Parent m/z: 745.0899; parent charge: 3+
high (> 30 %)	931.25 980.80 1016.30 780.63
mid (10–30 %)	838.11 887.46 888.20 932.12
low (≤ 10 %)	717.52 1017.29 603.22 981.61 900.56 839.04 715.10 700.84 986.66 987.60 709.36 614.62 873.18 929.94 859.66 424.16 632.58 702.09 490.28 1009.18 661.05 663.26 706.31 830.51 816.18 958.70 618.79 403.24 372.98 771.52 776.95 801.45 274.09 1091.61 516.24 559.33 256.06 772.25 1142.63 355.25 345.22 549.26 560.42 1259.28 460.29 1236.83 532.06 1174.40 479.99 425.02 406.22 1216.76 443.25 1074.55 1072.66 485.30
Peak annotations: y3 403.24 | y6 717.52 | y7 830.51 | y9 986.66 | y11 1236.83 | y14²⁺ 780.63 | y15²⁺ 838.11 | y16²⁺ 887.46 | y17²⁺ 931.25 | y19²⁺ 1016.30 | b8 771.52 | b16²⁺ 816.18 | y18²⁺ or b19²⁺ 980.80
Plausible peptides:
- TTAVSVDPIIHIGVLNISEVR	0.99
Modified residues: none | Elemental formula: C99H169N27O31 | Error: +0.0 ppm | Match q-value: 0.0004 | Order not fixed by the main ion series: A3-V4, H11-I12, G13-V14, I17-S18, E19-R21

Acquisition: This one is from Populus tremula x Populus alba. Experimental condition: strain: INRA 717-1B4; material: leaf; extract: chitin bead affinity pull-down, SDS-PAGE gel slice in-gel tryptic digest. enzyme=trypsin. Instrument = LTQ Orbitrap Velos. Expect fragment mass errors of up to 0.5 m/z.